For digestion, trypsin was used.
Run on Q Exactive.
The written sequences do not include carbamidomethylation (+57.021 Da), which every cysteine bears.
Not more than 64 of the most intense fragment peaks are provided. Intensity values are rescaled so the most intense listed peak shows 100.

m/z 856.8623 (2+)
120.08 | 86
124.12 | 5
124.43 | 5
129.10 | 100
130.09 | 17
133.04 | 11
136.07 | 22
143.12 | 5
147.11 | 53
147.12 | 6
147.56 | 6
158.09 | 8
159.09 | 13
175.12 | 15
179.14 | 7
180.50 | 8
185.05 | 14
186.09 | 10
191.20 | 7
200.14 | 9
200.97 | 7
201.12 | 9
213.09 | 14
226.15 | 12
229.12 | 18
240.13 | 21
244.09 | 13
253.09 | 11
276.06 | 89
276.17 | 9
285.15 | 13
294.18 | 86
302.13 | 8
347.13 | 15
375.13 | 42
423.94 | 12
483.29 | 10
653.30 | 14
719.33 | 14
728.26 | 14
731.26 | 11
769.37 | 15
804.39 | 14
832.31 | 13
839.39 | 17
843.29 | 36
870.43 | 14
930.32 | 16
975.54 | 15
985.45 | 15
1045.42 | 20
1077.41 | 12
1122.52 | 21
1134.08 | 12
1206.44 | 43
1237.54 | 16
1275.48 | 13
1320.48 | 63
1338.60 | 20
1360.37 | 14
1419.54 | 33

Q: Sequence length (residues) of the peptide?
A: 14 residues in total.

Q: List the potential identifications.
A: CDVTDHN(+0.98)SFENVFK (confidence 0.99)

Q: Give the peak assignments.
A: 120.08 is imm F; 129.10 is y1-H2O; 130.09 is y1-NH3; 133.04 is a1; 147.11 is y1; 201.12 is internal VT; 244.09 is internal EN; 253.09 is internal DH; 276.06 is b2; 276.17 is y2-H2O; 294.18 is y2; 347.13 is a3; 375.13 is b3; 719.33 is y12²⁺; 728.26 is b6; 843.29 is b7; 870.43 is y7; 930.32 is b8; 985.45 is y8; 1077.41 is b9; 1122.52 is y9; 1206.44 is b10; 1237.54 is y10; 1320.48 is b11; 1338.60 is y11; 1419.54 is b12

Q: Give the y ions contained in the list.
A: y1, y2, y7, y8, y9, y10, y11 and y12.

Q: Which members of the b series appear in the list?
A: b2, b3, b6, b7, b8, b9, b10, b11 and b12.

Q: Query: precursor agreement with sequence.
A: Theory gives m/z 856.8647; the error is then -2.8 ppm.

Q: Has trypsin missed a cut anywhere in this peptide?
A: It has none.